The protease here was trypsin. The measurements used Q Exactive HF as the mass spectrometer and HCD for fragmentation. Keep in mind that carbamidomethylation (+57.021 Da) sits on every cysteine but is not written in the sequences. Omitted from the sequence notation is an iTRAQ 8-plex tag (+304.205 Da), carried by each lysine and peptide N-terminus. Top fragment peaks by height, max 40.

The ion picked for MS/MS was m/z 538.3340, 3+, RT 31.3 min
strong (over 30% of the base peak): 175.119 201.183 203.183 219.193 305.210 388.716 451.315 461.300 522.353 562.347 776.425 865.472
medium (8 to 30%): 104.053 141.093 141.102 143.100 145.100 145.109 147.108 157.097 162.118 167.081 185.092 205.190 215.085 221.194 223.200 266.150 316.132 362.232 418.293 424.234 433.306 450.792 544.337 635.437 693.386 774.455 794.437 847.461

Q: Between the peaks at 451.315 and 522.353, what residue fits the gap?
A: Gap 71.038: alanine (A), residue mass 71.037.

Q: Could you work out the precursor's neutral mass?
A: 1611.980 Da, the result of (m/z minus 1.00728) times 3.

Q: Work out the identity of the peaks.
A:
451.315 → y1
522.353 → y2
461.300 → b2
562.347 → b3
865.472 → b6
776.425 → b5-H2O
305.210 → cleaved tag
635.437 → y3
362.232 → b1
104.053 → imm. M
794.437 → b5
544.337 → b3-H2O
693.386 → b4
847.461 → b6-H2O
433.306 → a2

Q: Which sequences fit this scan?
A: GVTMTALLAK, 0.99

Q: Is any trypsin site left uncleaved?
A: Zero.

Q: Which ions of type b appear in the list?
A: b1, b2, b3, b4, b5 and b6.

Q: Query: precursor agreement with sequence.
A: Calculated m/z 538.3354 implies an error of -2.6 ppm.